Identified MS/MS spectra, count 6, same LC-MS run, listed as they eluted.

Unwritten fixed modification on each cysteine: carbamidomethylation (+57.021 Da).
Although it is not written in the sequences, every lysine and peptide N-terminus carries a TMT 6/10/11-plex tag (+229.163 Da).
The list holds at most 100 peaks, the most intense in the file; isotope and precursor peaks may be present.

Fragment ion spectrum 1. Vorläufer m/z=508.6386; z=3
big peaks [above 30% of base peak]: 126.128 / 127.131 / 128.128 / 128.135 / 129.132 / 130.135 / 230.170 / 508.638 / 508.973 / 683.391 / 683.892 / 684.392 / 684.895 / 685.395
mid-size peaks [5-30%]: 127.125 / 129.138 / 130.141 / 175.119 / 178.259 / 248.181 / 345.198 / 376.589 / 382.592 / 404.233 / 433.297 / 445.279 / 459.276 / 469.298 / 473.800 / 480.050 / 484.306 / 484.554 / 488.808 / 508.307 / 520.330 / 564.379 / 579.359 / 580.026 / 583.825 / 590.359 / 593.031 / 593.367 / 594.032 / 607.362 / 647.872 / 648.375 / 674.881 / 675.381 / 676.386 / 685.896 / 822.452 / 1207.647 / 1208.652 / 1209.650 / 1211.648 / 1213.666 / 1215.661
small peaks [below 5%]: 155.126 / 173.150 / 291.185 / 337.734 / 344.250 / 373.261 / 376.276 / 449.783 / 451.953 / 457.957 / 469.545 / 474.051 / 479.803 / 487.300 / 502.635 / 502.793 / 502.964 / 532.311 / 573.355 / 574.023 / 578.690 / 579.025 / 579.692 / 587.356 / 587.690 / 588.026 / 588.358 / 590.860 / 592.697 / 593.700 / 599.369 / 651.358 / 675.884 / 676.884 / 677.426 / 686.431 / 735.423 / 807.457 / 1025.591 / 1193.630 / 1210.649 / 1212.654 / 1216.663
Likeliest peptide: DKSQSSGK - fairly confident, 90%
Elemental formula: C56[13C]12H117N14[15N]3O21
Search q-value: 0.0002
Peak assignments:
  126.128 tag reporter
  127.125 tag reporter
  127.131 tag reporter
  128.128 tag reporter
  128.135 tag reporter
  129.132 tag reporter
  129.138 tag reporter
  130.135 tag reporter
  130.141 tag reporter
  230.170 cleaved tag
  345.198 b(1)
  376.276 y(1)
  433.297 y(2)
  459.276 b(4) 2+
  502.635 parent-H2O 3+
  502.793 b(5) 2+
  502.964 parent-H2O 3+ 13C
  508.638 parent 3+
  508.973 parent 3+ 13C
  520.330 y(3)
  590.359 y(7) 2+
  590.860 y(7) 2+ 13C
  607.362 y(4)
  735.423 y(5)
  822.452 y(6)

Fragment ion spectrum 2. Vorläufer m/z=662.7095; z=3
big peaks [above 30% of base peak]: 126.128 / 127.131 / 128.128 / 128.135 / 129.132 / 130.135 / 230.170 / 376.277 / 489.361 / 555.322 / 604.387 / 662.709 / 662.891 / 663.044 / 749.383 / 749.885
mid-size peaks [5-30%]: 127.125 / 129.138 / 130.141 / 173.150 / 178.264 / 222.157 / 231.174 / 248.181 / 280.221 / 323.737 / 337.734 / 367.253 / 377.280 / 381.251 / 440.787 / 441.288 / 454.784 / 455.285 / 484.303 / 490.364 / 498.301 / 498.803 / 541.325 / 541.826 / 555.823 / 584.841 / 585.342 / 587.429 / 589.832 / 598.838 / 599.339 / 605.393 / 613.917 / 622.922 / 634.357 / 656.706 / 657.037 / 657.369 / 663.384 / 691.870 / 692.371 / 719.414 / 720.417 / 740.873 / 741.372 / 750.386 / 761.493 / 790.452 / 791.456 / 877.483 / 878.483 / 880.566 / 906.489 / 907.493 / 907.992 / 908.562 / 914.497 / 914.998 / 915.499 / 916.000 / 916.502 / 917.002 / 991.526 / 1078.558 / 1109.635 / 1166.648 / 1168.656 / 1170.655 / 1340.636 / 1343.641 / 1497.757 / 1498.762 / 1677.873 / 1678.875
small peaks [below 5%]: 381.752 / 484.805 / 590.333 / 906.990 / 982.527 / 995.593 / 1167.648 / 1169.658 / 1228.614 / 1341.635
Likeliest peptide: KSSFSNSADDIK - confident, 99%
Elemental formula: C78[13C]12H147N18[15N]3O28
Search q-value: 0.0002
Protein: Chromobox 5 (HP1 alpha, Q6E6J6)
Taxon: Cricetulus griseus
Peak assignments:
  126.128 tag reporter
  127.125 tag reporter
  127.131 tag reporter
  128.128 tag reporter
  128.135 tag reporter
  129.132 tag reporter
  129.138 tag reporter
  130.135 tag reporter
  130.141 tag reporter
  230.170 cleaved tag
  231.174 cleaved tag 13C
  337.734 b(2) 2+
  376.277 y(1)
  377.280 y(1) 13C
  381.251 b(3) 2+
  381.752 b(3) 2+ 13C
  454.784 b(4) 2+
  455.285 b(4) 2+ 13C
  489.361 y(2)
  490.364 y(2) 13C
  498.301 b(5) 2+
  498.803 b(5) 2+ 13C
  555.322 b(6) 2+
  555.823 b(6) 2+ 13C
  587.429 b(1)
  589.832 b(7)-H2O 2+
  590.333 b(7)-H2O 2+ 13C
  598.838 b(7) 2+
  599.339 b(7) 2+ 13C
  604.387 y(3)
  605.393 y(3) 13C
  634.357 b(8) 2+
  656.706 parent-H2O 3+
  657.037 parent-NH3 3+
  657.369 parent-NH3 3+ 13C
  662.709 parent 3+
  663.044 parent 3+ 13C
  663.384 parent 3+ 13C2
  691.870 b(9) 2+
  692.371 b(9) 2+ 13C
  719.414 y(4)
  720.417 y(4) 13C
  740.873 b(10)-NH3 2+
  741.372 b(10)-NH3 2+ 13C
  749.383 b(10) 2+
  749.885 b(10) 2+ 13C
  750.386 b(10) 2+ 13C2
  761.493 b(3)
  790.452 y(5)
  791.456 y(5) 13C
  877.483 y(6)
  878.483 y(6) 13C
  880.566 a(4)
  908.562 b(4)
  991.526 y(7)
  995.593 b(5)
  1078.558 y(8)
  1109.635 b(6)
  1497.757 b(10)
  1498.762 b(10) 13C

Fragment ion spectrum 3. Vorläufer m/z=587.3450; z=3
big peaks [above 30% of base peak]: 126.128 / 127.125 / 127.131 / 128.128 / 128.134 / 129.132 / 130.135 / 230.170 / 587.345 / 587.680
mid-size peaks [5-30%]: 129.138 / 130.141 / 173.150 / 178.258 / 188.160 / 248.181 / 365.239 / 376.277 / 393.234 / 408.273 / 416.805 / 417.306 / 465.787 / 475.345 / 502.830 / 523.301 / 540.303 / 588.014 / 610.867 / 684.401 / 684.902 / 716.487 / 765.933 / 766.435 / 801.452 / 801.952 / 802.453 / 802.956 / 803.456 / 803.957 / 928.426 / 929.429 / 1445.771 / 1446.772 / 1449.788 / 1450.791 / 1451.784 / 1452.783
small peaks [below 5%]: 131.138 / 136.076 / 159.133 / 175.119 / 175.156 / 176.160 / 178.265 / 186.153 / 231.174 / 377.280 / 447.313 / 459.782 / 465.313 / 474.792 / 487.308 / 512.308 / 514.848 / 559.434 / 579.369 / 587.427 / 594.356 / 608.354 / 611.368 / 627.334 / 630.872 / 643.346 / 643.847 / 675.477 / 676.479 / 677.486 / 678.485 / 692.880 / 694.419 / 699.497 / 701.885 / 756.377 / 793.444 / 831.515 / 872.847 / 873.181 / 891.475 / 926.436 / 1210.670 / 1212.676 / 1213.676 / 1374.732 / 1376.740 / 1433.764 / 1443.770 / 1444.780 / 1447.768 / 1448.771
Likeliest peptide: YFSEGDKVK - confident, 99%
Elemental formula: C73[13C]12H133N14[15N]3O22
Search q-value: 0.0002
Peak assignments:
  126.128 tag reporter
  127.125 tag reporter
  127.131 tag reporter
  128.128 tag reporter
  128.134 tag reporter
  129.132 tag reporter
  129.138 tag reporter
  130.135 tag reporter
  130.141 tag reporter
  131.138 tag reporter
  136.076 imm Y
  230.170 cleaved tag
  231.174 cleaved tag 13C
  365.239 a(1)
  376.277 y(1)
  377.280 y(1) 13C
  393.234 b(1)
  416.805 y(3) 2+
  417.306 y(3) 2+ 13C
  465.313 y(4)-H2O 2+
  475.345 y(2)
  502.830 y(5) 2+
  512.308 a(2)
  540.303 b(2)
  587.345 parent 3+
  587.680 parent 3+ 13C
  588.014 parent 3+ 13C2
  610.867 y(7) 2+
  611.368 y(7) 2+ 13C
  627.334 b(3)
  643.346 b(7) 2+
  643.847 b(7) 2+ 13C
  684.401 y(8) 2+
  684.902 y(8) 2+ 13C
  692.880 b(8) 2+
  756.377 b(4)
  928.426 b(6)
  929.429 b(6) 13C

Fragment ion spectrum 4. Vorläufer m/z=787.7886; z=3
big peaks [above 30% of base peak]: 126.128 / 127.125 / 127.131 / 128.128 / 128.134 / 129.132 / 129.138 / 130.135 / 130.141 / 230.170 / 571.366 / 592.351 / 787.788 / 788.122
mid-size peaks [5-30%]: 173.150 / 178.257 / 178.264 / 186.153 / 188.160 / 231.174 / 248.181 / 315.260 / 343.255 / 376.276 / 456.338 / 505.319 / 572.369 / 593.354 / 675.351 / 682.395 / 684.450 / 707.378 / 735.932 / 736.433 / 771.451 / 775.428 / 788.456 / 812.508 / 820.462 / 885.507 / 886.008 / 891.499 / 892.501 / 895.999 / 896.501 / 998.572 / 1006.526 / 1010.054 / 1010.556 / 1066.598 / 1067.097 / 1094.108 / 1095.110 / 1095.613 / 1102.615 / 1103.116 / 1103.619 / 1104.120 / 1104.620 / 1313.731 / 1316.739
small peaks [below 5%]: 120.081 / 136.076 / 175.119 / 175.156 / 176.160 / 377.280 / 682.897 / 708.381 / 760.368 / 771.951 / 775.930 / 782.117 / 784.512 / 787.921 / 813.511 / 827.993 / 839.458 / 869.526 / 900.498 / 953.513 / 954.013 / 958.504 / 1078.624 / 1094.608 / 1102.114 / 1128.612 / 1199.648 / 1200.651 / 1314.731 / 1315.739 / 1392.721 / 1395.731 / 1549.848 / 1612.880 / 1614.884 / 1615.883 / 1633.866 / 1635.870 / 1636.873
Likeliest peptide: LLDLQGEKDALDSEK - confident, 99%
Elemental formula: C95[13C]12H180N21[15N]3O34
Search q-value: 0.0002
Peak assignments:
  126.128 tag reporter
  127.125 tag reporter
  127.131 tag reporter
  128.128 tag reporter
  128.134 tag reporter
  129.132 tag reporter
  129.138 tag reporter
  130.135 tag reporter
  130.141 tag reporter
  230.170 cleaved tag
  231.174 cleaved tag 13C
  315.260 a(1)
  343.255 b(1)
  376.276 y(1)
  377.280 y(1) 13C
  456.338 b(2)
  505.319 y(2)
  571.366 b(3)
  572.369 b(3) 13C
  592.351 y(3)
  593.354 y(3) 13C
  682.395 y(8) 2+
  682.897 y(8) 2+ 13C
  684.450 b(4)
  707.378 y(4)
  708.381 y(4) 13C
  735.932 b(9) 2+
  736.433 b(9) 2+ 13C
  771.451 b(10) 2+
  771.951 b(10) 2+ 13C
  775.428 y(10) 2+
  775.930 y(10) 2+ 13C
  784.512 a(5)
  787.788 parent 3+
  788.122 parent 3+ 13C
  788.456 parent 3+ 13C2
  812.508 b(5)
  813.511 b(5) 13C
  820.462 y(5)
  827.993 b(11) 2+
  839.458 y(11) 2+
  869.526 b(6)
  885.507 b(12) 2+
  886.008 b(12) 2+ 13C
  891.499 y(6)
  892.501 y(6) 13C
  895.999 y(12) 2+
  896.501 y(12) 2+ 13C
  953.513 y(13) 2+
  954.013 y(13) 2+ 13C
  998.572 b(7)
  1006.526 y(7)
  1010.054 y(14) 2+
  1010.556 y(14) 2+ 13C
  1549.848 y(10)

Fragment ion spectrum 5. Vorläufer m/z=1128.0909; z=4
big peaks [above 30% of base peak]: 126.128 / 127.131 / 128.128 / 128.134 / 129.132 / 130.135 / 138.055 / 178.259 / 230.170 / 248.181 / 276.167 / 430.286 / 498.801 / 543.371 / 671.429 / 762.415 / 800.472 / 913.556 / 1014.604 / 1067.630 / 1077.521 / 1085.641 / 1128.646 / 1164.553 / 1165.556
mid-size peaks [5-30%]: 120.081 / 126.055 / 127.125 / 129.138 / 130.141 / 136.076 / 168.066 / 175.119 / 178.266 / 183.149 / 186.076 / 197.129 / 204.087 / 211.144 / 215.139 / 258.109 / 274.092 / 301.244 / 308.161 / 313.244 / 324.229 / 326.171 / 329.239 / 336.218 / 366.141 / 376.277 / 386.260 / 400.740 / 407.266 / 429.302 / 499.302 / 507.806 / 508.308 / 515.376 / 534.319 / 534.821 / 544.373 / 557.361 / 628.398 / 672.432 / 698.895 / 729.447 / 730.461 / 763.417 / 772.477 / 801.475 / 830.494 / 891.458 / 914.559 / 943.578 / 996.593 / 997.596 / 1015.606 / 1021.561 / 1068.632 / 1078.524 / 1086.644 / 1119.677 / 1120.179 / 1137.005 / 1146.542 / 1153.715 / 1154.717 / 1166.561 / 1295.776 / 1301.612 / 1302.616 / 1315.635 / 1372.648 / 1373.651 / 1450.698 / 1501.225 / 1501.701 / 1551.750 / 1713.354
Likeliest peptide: VTIQELTAPLLTTAQAKPGETQEEEAHSGEEPFIETR - confident, 99%
Elemental formula: C191[13C]8H320N48[15N]2O68
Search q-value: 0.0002
Protein: Beclin-1 (Becn1, A0A9J7H6U5)
Taxon: Cricetulus griseus
Peak assignments:
  120.081 imm F
  126.128 tag reporter
  127.125 tag reporter
  127.131 tag reporter
  128.128 tag reporter
  128.134 tag reporter
  129.132 tag reporter
  129.138 tag reporter
  130.135 tag reporter
  130.141 tag reporter
  175.119 y(1)
  183.149 PL-CO internal
  197.129 TI-H2O internal
  211.144 PL internal
  215.139 TI internal
  230.170 cleaved tag
  258.109 QE internal
  276.167 y(2)
  301.244 a(1)
  324.229 PLL internal
  329.239 b(1)
  429.302 AK internal
  430.286 b(2)
  515.376 a(3)
  543.371 b(3)
  544.373 b(3) 13C
  557.361 QAK internal
  628.398 AQAK internal
  671.429 b(4)
  672.432 b(4) 13C
  762.415 y(6)
  763.417 y(6) 13C
  772.477 a(5)
  800.472 b(5)
  801.475 b(5) 13C
  891.458 y(7)
  913.556 b(6)
  914.559 b(6) 13C
  996.593 b(7)-H2O
  997.596 b(7)-H2O 13C
  1014.604 b(7)
  1015.606 b(7) 13C
  1067.630 b(8)-H2O
  1068.632 b(8)-H2O 13C
  1077.521 y(9)
  1078.524 y(9) 13C
  1085.641 b(8)
  1086.644 b(8) 13C
  1119.677 b(17) 2+
  1120.179 b(17) 2+ 13C
  1146.542 y(10)-H2O
  1164.553 y(10)
  1165.556 y(10) 13C
  1166.561 y(10) 13C2
  1295.776 b(10)
  1301.612 y(11)
  1302.616 y(11) 13C
  1372.648 y(12)
  1373.651 y(12) 13C
  1501.701 y(13)

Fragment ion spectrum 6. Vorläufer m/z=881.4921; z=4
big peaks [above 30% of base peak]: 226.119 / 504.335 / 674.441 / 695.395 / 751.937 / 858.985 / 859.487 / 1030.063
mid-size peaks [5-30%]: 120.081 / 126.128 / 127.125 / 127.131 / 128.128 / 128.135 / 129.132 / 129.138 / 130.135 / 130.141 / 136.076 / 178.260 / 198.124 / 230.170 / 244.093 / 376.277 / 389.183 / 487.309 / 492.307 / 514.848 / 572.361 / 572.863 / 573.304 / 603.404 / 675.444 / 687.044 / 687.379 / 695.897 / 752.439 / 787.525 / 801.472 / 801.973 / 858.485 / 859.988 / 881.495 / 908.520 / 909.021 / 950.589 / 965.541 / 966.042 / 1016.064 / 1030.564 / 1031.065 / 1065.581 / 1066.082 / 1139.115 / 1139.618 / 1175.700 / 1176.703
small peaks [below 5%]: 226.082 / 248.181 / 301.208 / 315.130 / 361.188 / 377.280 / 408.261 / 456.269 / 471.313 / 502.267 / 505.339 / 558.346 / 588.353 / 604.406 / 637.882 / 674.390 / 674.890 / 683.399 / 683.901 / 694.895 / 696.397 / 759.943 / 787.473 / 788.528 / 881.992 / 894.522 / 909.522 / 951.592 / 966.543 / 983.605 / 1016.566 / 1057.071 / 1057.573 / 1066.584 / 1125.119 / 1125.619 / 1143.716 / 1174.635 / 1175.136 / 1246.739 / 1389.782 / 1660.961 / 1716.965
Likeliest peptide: AGLSLKDMDLVDVNEAFAPQYLAVQK - confident, 99%
Elemental formula: C151[13C]12H263N34[15N]3O46S
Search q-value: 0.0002
Peak assignments:
  120.081 imm F
  126.128 tag reporter
  127.125 tag reporter
  127.131 tag reporter
  128.128 tag reporter
  128.135 tag reporter
  129.132 tag reporter
  129.138 tag reporter
  130.135 tag reporter
  130.141 tag reporter
  136.076 imm Y
  198.124 PQ-CO internal
  226.082 NE-H2O internal
  226.119 PQ internal
  230.170 cleaved tag
  244.093 NE internal
  301.208 b(1)
  315.130 NEA internal
  376.277 y(1)
  377.280 y(1) 13C
  389.183 PQY internal
  471.313 b(3)
  487.309 y(2)-NH3
  502.267 PQYL internal
  504.335 y(2)
  505.339 y(2) 13C
  514.848 b(6) 2+
  558.346 b(4)
  572.361 b(7) 2+
  572.863 b(7) 2+ 13C
  573.304 PQYLA internal
  588.353 y(8) 2+
  603.404 y(3)
  604.406 y(3) 13C
  637.882 b(8) 2+
  674.441 y(4)
  675.444 y(4) 13C
  695.395 b(9) 2+
  695.897 b(9) 2+ 13C
  696.397 b(9) 2+ 13C2
  751.937 b(10) 2+
  752.439 b(10) 2+ 13C
  787.525 y(5)
  788.528 y(5) 13C
  801.472 b(11) 2+
  801.973 b(11) 2+ 13C
  858.985 b(12) 2+
  859.487 b(12) 2+ 13C
  859.988 b(12) 2+ 13C2
  881.495 parent 4+
  908.520 b(13) 2+
  909.021 b(13) 2+ 13C
  909.522 b(13) 2+ 13C2
  950.589 y(6)
  951.592 y(6) 13C
  965.541 b(14) 2+
  966.042 b(14) 2+ 13C
  966.543 b(14) 2+ 13C2
  1030.063 b(15) 2+
  1030.564 b(15) 2+ 13C
  1031.065 b(15) 2+ 13C2
  1057.071 b(16)-NH3 2+
  1057.573 b(16)-NH3 2+ 13C
  1065.581 b(16) 2+
  1066.082 b(16) 2+ 13C
  1066.584 b(16) 2+ 13C2
  1139.115 b(17) 2+
  1139.618 b(17) 2+ 13C
  1143.716 b(7)
  1174.635 b(18) 2+
  1175.136 b(18) 2+ 13C
  1175.700 y(8)
  1176.703 y(8) 13C
  1246.739 y(9)
  1389.782 b(9)
  1716.965 b(12)

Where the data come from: Origin (species): Cricetulus griseus. Recorded for this sample: tmt channels: CHO-K1-IgG cells, CHL-YN-IgG cells, lung tissue (triplicates); fraction: 12. The proteins were cleaved with trypsin. Instrument: Orbitrap Fusion Lumos (fragmentation by HCD).